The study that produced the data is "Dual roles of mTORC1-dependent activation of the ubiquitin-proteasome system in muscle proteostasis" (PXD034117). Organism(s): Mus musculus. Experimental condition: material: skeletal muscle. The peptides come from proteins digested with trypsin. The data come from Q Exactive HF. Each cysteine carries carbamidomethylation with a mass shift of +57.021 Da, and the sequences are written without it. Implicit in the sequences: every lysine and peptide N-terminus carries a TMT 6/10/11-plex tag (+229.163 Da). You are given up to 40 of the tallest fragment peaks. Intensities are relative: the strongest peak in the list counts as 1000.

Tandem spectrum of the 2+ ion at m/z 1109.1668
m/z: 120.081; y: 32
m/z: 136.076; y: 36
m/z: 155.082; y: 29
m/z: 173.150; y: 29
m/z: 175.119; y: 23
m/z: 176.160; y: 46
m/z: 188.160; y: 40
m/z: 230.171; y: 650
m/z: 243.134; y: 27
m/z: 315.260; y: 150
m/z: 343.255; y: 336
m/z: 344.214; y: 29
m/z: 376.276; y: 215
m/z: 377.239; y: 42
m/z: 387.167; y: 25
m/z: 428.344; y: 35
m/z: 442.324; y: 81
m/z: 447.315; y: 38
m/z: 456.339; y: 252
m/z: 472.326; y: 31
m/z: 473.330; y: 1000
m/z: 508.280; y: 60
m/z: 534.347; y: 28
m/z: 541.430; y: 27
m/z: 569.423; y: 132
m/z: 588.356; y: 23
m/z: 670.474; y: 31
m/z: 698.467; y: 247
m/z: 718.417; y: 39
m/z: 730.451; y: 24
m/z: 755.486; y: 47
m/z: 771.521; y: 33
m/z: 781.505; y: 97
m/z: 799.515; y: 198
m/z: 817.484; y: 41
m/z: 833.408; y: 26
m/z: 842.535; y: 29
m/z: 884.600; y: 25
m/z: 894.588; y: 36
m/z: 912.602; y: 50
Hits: {"LLLETLPGYSLSLDPK": "99%"}
Mods: only the fixed ones; Precursor error: +5.3 ppm; Intensity explained: 84%; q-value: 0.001; Species: Mus musculus; Precursor neutral mass: 2216.319 Da; Order taken from the database: P7-L13
Identified fragments:
376.276,y1 +K
473.330,y2 +P
588.356,y3 +D
343.255,b1 +L
456.339,b2 +L
569.423,b3 +L
698.467,b4 +E
799.515,b5 +T
912.602,b6 +L
781.505,b5-H2O
894.588,b6-H2O
315.260,a1
428.344,a2
541.430,a3
670.474,a4
771.521,a5
884.600,a6
155.082,internal PG
243.134,internal LE
136.076,imm. Y
230.171,tag ion